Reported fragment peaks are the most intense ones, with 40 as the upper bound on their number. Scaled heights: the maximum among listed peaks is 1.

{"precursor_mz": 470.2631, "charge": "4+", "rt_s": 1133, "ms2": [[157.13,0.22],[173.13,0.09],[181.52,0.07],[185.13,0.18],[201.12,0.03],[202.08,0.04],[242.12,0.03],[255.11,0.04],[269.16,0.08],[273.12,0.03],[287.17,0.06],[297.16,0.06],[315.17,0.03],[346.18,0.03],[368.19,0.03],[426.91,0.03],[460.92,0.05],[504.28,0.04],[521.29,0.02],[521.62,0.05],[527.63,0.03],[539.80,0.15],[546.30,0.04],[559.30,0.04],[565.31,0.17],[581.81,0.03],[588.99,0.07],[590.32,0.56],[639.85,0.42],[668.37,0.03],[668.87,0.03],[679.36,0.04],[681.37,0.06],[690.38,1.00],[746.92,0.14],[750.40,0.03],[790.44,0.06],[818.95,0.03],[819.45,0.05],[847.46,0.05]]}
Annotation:
346.18	y3 +GNR
242.12	y4^2+ +H
679.36	y6 +PV
750.40	y7 +A
504.28	y9^2+ +TR
539.80	y10^2+ +A
590.32	y11^2+ +T
639.85	y12^2+ +V
426.91	y12^3+
690.38	y13^2+ +T
746.92	y14^2+ +I
790.44	y15^2+ +S
818.95	y16^2+ +G
546.30	y16^3+
847.46	y17^2+ +G
565.31	y17^3+
588.99	y18^3+ +A
185.13	b2 +LA
581.81	y11-17^2+
681.37	y13-18^2+
368.19	b5-18
157.13	a2
173.13	SI-28 internal
201.12	SI internal
202.08	GGS internal
273.12	AGGS internal
315.17	GGSI internal
819.45	y16^2+ isotope
Match: LAGGSITVTATRAPVHGNR
Estimated confidence: secure
Mods: none | Formula: C79H136N28O25 | Calculated mass: 1877.0231 Da | Intensity explained: 87% | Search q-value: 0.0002 | Source protein: Uncharacterized protein (CHLRE_15g639100v5, A0A2K3CWR1) | Location: 585-603 | Species: Chlamydomonas reinhardtii | Neutral mass: 1877.023 Da

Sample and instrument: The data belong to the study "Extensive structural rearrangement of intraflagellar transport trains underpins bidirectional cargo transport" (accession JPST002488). The sample comes from Chlamydomonas reinhardtii. Experimental condition: strain: CC-4422 (dhc1b-3, mt+); genotype: dhc1b-3 temperature-sensitive dynein-2 heavy chain mutant; material: cilia; treatment: 34 °C for 10 hours, in situ DSSO cross-linking; medium: Tris-acetate-phosphate (TAP); extract: DSSO cross-linked peptides, size exclusion chromatography fraction; fraction: SEC C4. The proteins were cleaved with trypsin. The mass spectrometer used for acquisition was Orbitrap Eclipse.